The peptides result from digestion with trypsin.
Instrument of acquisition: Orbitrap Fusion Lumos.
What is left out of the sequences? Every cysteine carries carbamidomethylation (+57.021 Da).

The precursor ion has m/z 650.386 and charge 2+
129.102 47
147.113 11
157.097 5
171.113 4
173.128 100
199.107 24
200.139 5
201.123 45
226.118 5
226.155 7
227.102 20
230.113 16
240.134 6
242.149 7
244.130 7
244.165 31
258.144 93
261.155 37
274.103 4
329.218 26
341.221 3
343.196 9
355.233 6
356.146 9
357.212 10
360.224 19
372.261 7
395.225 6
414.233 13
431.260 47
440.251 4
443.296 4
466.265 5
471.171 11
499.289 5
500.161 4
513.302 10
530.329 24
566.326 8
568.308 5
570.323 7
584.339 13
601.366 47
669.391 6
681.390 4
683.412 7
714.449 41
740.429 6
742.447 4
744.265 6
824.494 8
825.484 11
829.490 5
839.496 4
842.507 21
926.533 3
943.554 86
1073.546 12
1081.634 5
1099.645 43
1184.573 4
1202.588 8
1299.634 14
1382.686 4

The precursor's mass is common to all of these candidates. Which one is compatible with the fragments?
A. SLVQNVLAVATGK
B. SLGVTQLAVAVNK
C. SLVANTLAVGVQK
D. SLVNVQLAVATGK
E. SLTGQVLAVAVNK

B
Matched b and y ions stand at 4 for A, 13 for B, 8 for C, 6 for D and 9 for E.

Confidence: 99%
Interpreted peaks: 147.113: y1; 261.155: y2; 360.224: y3; 431.260: y4; 530.329: y5; 601.366: y6; 714.449: y7; 842.507: y8; 943.554: y9; 1099.645: y11; 201.123: b2; 258.144: b3; 357.212: b4; 129.102: y1-H2O; 244.130: y2-NH3; 343.196: y3-NH3; 414.233: y4-NH3; 513.302: y5-NH3; 584.339: y6-NH3; 825.484: y8-NH3; 926.533: y9-NH3; 1081.634: y11-H2O; 240.134: b3-H2O; 440.251: b5-H2O; 568.308: b6-H2O; 681.390: b7-H2O; 173.128: a2; 329.218: a4; 157.097: internal GV; 171.113: internal LG; 230.113: internal TQ; 242.149: internal QL; 341.221: internal AVAV; 355.233: internal LAVA